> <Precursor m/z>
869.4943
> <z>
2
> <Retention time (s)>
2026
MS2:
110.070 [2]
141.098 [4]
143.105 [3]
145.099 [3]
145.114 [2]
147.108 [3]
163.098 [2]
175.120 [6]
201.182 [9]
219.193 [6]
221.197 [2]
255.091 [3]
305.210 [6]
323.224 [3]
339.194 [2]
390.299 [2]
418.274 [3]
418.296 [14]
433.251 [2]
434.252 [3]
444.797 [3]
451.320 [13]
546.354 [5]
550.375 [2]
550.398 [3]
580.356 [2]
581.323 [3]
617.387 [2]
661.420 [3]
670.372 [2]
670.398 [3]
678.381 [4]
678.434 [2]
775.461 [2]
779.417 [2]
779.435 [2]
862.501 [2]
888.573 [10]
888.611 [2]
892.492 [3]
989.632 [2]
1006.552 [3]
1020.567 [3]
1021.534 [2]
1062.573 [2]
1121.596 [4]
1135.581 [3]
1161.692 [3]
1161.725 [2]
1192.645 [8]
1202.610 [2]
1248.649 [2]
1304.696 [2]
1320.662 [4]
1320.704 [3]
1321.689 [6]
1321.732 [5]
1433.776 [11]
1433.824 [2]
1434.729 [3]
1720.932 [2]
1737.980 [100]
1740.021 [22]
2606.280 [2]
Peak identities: 175.120 y1 +R | 1020.567 y10 | 1121.596 y11 +T | 1192.645 y12 +A | 1320.704 y13 +Q | 418.296 b1 +[+304.2054]-I | 546.354 b2 +Q | 617.387 b3 +A | 775.461 b5 +TG | 1062.573 b8 +TGE | 1304.696 b10-H2O | 1433.776 b12-NH3 | 390.299 a1 | 1737.980 p
First choice: [+304.2054]-IQATGTGELFGALR 0.99
Elemental formula: C70[13C]7H128N21[15N]O23; Monoisotopic mass: 1736.9728 Da; Residues whose order the peaks leave open: T6-E8, L9-L13

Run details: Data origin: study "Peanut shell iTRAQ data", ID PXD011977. Species of origin: Arachis hypogaea. Conditions of this sample: run type: fraction series; material: shell; extract: high-pH reversed-phase peptide fraction; itraq channels: mixed treatment conditions. Proteolysis: trypsin. What were the spectra measured on? TripleTOF 5600.